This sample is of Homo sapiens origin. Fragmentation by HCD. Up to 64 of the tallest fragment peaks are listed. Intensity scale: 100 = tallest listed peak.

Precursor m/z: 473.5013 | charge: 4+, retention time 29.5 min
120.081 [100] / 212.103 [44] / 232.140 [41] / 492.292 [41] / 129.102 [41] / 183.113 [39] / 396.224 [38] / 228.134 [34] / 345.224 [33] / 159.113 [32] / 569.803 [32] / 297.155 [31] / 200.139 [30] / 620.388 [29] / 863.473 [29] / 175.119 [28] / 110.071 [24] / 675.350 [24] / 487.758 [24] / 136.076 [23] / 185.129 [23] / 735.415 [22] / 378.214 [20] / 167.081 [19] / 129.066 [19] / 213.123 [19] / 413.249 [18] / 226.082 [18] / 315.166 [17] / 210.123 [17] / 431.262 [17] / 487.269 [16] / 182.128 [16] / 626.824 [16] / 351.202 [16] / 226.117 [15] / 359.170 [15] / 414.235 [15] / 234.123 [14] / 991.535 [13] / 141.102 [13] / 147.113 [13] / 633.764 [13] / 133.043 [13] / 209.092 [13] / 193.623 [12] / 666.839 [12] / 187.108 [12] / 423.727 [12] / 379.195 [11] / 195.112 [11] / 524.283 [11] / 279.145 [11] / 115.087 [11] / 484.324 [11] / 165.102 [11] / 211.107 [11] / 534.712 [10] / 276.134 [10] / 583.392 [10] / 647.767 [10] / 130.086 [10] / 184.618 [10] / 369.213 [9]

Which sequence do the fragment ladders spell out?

Precursor: m/z 473.5013; charge: 4+; neutral mass: 1889.976 Da.

The y series goes from the C-terminus, and its starting value is water plus a proton (19.018):
y1 175.119: +156.101 = R
y2 232.140: +57.021 = G
y3 345.224: +113.084 = L/I
y4 492.292: +147.068 = F
y5 620.388: +128.096 = K
y6 735.415: +115.027 = D
y7 863.473: +128.058 = Q
y8 991.535: +128.062 = Q
How far from the last y ion to MH+? 899.45 = an unresolved gap

The b series is read from the N-terminus and starts from a proton (1.007):
b2 228.134: +227.127 = a gap consistent with A + R, or L/I + N, or Q + V
b3 315.166: +87.032 = S
b4 414.235: +99.069 = V

Joining the ladders at b 414.235 and y 991.535: 486.22 = an unresolved gap

The steps fix [227.127]SV[486.22]QQDKFLGR, where a mass stands for residues that they leave open. I and L are not distinguished.

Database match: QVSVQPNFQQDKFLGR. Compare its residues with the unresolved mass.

227.127: QV, 227.127 by calculation
486.22: QPNF, 486.223 by calculation
Calculated mass 1889.975 Da; observed 1889.976 Da.

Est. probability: 99%
Peak assignments:
| m/z | ion |
|---|---|
| 120.081 | immonium F |
| 159.113 | internal VS-CO |
| 175.119 | y(1) |
| 187.108 | internal VS |
| 200.139 | a(2) |
| 210.123 | b(2)-H2O |
| 211.107 | b(2)-NH3 |
| 212.103 | internal PN |
| 226.117 | internal QP |
| 228.134 | b(2) |
| 232.140 | y(2) |
| 276.134 | internal FQ |
| 297.155 | b(3)-H2O |
| 315.166 | b(3) |
| 345.224 | y(3) |
| 359.170 | internal PNF |
| 396.224 | b(4)-H2O |
| 414.235 | b(4) |
| 423.727 | y(7)-NH3²⁺ |
| 487.269 | y(8)-H2O²⁺ |
| 487.758 | y(8)-NH3²⁺ |
| 492.292 | y(4) |
| 524.283 | b(5)-H2O |
| 569.803 | y(9)²⁺ |
| 620.388 | y(5) |
| 626.824 | y(10)²⁺ |
| 666.839 | y(11)-NH3²⁺ |
| 675.350 | y(11)²⁺ |
| 735.415 | y(6) |
| 863.473 | y(7) |
| 991.535 | y(8) |